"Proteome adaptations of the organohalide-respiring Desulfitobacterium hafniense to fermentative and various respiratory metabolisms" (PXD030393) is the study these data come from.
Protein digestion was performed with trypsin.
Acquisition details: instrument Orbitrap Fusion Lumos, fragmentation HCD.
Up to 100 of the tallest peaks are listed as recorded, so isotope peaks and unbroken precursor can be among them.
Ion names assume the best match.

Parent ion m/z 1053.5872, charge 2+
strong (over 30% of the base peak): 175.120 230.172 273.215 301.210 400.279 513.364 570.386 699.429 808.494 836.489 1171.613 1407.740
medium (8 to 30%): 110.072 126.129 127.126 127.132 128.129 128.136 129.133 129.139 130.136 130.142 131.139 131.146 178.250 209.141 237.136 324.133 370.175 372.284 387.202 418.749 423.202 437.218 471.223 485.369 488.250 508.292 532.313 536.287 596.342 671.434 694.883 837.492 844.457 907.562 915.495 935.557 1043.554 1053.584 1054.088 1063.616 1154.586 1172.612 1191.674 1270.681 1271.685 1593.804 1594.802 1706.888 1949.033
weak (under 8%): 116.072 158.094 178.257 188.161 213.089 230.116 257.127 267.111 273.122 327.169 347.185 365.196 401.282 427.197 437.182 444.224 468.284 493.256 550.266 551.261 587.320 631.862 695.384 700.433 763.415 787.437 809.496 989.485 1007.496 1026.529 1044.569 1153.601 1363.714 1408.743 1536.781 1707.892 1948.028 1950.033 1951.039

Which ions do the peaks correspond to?
y1 +R (175.120), y3 +PD (387.202), y4 +T (488.250), y5 +V (587.320), y7 +SL (787.437), y8 +G (844.457), y9 +A (915.495), y10 +Q (1043.554), y11 +Q (1171.613), y12 +V (1270.681), y13 +H (1407.740), y14 +E (1536.781), y15 +G (1593.804), y16 +L (1706.888), b1 +[TMT6plex]-A (301.210), b2 +V (400.279), b3 +L (513.364), b4 +G (570.386), b5 +E (699.429), b6 +H (836.489), b7 +V (935.557), b8 +Q (1063.616), b9 +Q (1191.674), b9++ (596.342), b10++ +A (631.862), y1-NH3 (158.094), y2-NH3 (273.122), y3-NH3 (370.175), y4-NH3 (471.223), y10-NH3 (1026.529), y11-H2O (1153.601), y11-NH3 (1154.586), b12-H2O++ (694.883), a1 (273.215), a2 (372.284), a3 (485.369), a5 (671.434), a6 (808.494), a7 (907.562), precursor++ (1053.584), int(HV-CO) (209.141), int(PD) (213.089), int(HV) (237.136), int(QQ) (257.127), int(EH) (267.111), int(GEH) (324.133), int(HVQ) (365.196), int(GEHV) (423.202), int(LGEH) (437.218), int(HVQQ) (493.256), imm. H (110.072), intact tag (230.172), reporter ion (126.129), reporter ion (127.126), reporter ion (127.132), reporter ion (128.129), reporter ion (128.136), reporter ion (129.133), reporter ion (129.139), reporter ion (130.136), reporter ion (130.142), reporter ion (131.139), reporter ion (131.146), b2 M+1 (401.282), b12-H2O++ M+1 (695.384), b5 M+1 (700.433), a6 M+1 (809.496), b6 M+1 (837.492), precursor++ M+1 (1054.088), y11 M+1 (1172.612), y12 M+1 (1271.685), y13 M+1 (1408.743), y15 M+1 (1594.802), y16 M+1 (1707.892)

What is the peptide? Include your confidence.
[TMT6plex]-AVLGEHVQQAGSLVTPDR (prob. 0.99)

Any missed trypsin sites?
No missed cleavages.

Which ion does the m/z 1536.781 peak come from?
The identity of the m/z 1536.781 peak is y14: the last 14 residues (EHVQQAGSLVTPDR), charge 1+.